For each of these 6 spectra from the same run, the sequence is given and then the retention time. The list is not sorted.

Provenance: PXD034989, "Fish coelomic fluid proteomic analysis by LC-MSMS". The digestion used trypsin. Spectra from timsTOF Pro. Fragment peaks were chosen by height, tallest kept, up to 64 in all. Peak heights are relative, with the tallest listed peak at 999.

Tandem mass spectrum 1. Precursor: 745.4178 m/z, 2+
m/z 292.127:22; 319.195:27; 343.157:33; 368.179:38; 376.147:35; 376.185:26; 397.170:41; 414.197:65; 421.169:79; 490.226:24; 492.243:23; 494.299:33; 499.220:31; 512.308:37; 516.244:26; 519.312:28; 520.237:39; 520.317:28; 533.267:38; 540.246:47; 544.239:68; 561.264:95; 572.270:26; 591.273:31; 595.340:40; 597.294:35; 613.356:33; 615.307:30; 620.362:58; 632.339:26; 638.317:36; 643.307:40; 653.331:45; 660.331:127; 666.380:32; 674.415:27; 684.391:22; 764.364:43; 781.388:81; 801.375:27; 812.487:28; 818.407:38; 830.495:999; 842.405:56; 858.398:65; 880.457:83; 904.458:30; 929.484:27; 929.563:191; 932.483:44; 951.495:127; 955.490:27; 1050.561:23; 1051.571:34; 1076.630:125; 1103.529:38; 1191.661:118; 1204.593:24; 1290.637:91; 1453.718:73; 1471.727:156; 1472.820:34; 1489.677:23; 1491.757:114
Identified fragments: y3 at 319.195; y5 at 519.312; y6 at 620.362; y8 at 830.495; y9 at 929.563; y10 at 1076.630; y11 at 1191.661; b4 at 414.197; b5 at 561.264; b6 at 660.331; y8-18 at 812.487; b4-17 at 397.170; b5-17 at 544.239; b6-17 at 643.307; a5 at 533.267; a6 at 632.339; NLD internal at 343.157; LDF internal at 376.185; NLDF internal at 490.226; PLTTV internal at 512.308; PLTTVT internal at 613.356
Peptide candidates: {"ANLDFVPLTTVTAK": "99%"}
tR = 73.2 min

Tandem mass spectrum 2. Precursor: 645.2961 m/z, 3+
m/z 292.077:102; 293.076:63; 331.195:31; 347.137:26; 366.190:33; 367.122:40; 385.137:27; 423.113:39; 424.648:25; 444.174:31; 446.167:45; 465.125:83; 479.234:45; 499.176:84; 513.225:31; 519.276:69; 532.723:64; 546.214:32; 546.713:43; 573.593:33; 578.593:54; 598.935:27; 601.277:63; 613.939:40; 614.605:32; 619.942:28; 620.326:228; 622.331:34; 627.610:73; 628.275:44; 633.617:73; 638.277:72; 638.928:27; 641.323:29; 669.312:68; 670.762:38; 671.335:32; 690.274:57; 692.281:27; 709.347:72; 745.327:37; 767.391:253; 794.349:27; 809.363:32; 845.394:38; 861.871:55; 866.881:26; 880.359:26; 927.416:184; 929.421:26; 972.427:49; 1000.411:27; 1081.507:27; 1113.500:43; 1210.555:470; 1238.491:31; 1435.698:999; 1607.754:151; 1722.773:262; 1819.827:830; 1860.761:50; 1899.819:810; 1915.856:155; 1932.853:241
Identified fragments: y3 at 331.195; y5 at 519.276; y6 at 620.326; y7 at 767.391; y8 at 927.416; y9 at 1113.500; y10 at 1210.555; y12 at 1435.698; y14 at 1607.754; y15 at 1722.773; y16 at 1819.827; b5 at 499.176; y12-18^2+ at 709.347; b4-17 at 367.122; PDGD internal at 385.137; PKPWC(+57.02) internal at 669.312; PWC(+57.02)FT internal at 692.281
Peptide candidates: {"NPDGDPKPWC(+57.02)FTTSPSK": "99%"}
tR = 42.8 min

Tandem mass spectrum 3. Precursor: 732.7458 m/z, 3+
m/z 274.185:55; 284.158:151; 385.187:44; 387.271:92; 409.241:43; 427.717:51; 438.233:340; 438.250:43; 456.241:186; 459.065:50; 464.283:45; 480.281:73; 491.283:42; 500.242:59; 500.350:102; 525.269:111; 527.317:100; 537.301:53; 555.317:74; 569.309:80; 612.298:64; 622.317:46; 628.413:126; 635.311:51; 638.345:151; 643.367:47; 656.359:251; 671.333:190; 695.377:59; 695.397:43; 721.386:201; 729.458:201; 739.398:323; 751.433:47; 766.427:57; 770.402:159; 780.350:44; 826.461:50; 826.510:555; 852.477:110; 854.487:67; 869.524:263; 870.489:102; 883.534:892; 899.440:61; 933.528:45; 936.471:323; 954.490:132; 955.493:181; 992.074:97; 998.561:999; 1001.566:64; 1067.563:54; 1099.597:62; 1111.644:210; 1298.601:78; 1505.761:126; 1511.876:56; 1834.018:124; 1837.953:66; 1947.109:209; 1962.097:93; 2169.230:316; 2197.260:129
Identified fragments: y2 at 274.185; y3 at 387.271; y4 at 500.350; y5 at 628.413; y6 at 729.458; y7 at 826.510; y8 at 883.534; y9 at 998.561; y10 at 1111.644; b7 at 671.333; b8 at 770.402; y18-18^2+ at 933.528; b10-18 at 954.490; b11-18 at 1067.563; PVS internal at 284.158; PVSAT internal at 456.241
Peptide candidates: {"SQPVSATVTTLIDGPTQLIVR": "99%"}
tR = 88.3 min

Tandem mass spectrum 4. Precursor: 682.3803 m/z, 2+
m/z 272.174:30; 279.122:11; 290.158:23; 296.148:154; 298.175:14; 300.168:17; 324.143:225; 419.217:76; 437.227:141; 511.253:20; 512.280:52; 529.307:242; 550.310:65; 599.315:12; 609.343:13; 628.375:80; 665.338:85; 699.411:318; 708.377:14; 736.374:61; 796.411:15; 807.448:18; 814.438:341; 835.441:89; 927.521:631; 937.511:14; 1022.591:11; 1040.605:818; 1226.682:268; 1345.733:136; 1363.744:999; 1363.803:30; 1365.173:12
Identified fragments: y5 at 529.307; y6 at 628.375; y7 at 699.411; y8 at 814.438; y9 at 927.521; y10 at 1040.605; y11 at 1226.682; b2 at 324.143; b3 at 437.227; b4 at 550.310; b5 at 665.338; b6 at 736.374; b7 at 835.441; y5-17 at 512.280; y10-18 at 1022.591; b3-18 at 419.217; a2 at 296.148; a6 at 708.377; a7 at 807.448; precursor at 1363.744; WI-28 internal at 272.174; PSI internal at 298.175; WI internal at 300.168
Peptide candidates: {"HWILDAVPSIGR": "99%"}
tR = 70.6 min

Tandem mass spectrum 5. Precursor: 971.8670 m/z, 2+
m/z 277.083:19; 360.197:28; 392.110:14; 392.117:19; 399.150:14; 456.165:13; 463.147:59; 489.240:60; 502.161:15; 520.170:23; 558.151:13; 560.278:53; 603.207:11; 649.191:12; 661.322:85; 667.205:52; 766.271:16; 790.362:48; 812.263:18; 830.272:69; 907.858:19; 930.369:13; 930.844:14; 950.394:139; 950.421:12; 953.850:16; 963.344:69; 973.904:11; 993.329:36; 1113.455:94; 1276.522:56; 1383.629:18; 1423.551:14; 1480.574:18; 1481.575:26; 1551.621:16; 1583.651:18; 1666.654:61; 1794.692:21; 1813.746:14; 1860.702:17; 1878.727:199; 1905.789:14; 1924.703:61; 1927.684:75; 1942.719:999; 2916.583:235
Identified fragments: y3 at 360.197; y4 at 489.240; y5 at 560.278; y6 at 661.322; y7 at 790.362; y8 at 950.394; y9 at 1113.455; y10 at 1276.522; y11 at 1423.551; y12 at 1480.574; y13 at 1551.621; y14 at 1666.654; b2 at 277.083; b3 at 392.110; b4 at 463.147; b5 at 520.170; b6 at 667.205; b7 at 830.272; b8 at 993.329; b4-64 at 399.150; b5-18 at 502.161; b6-64 at 603.207; b6-18 at 649.191; b7-64 at 766.271; b7-18 at 812.263; precursor-17^2+ at 963.344; precursor at 1942.719; y12 isotope at 1481.575
Peptide candidates: {"M(+15.99)EDAGM(+15.99)YYC(+57.02)ETAEQGR": "99%"}
tR = 29.6 min

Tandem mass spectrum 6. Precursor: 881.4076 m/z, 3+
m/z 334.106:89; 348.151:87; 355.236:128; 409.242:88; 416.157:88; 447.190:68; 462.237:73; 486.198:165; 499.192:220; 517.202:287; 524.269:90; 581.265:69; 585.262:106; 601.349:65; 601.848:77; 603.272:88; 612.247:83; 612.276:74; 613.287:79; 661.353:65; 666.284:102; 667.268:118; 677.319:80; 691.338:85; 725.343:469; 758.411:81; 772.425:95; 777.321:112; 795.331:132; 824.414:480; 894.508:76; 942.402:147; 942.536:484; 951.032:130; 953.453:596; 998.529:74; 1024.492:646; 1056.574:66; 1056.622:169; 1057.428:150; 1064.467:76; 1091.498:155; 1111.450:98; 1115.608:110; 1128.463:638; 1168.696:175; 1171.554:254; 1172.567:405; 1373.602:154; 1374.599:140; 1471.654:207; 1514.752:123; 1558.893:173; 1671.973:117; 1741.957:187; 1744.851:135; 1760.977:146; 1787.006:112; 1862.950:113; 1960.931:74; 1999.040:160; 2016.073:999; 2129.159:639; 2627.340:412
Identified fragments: y3 at 409.242; y4 at 524.269; y6 at 725.343; y7 at 824.414; y8 at 953.453; y9 at 1024.492; y10 at 1171.554; y13 at 1514.752; b3 at 334.106; b4 at 447.190; b6 at 667.268; b7 at 795.331; b8 at 942.402; b9 at 1057.428; b10 at 1128.463; b13 at 1471.654; b5-18 at 486.198; b6-64 at 603.272; b7-18 at 777.321; b10-64 at 1064.467
Peptide candidates: {"EGM(+15.99)LGYQFDAPFVFAEVNSDVYK": "99%"}
Probably co-isolated: QSFVELLGLQQLDLR/2 at m/z 879.99, with b4 at 462.237; y6 at 772.425; y8 at 942.536; b10 at 1115.608; y10 at 1168.696
tR = 93.7 min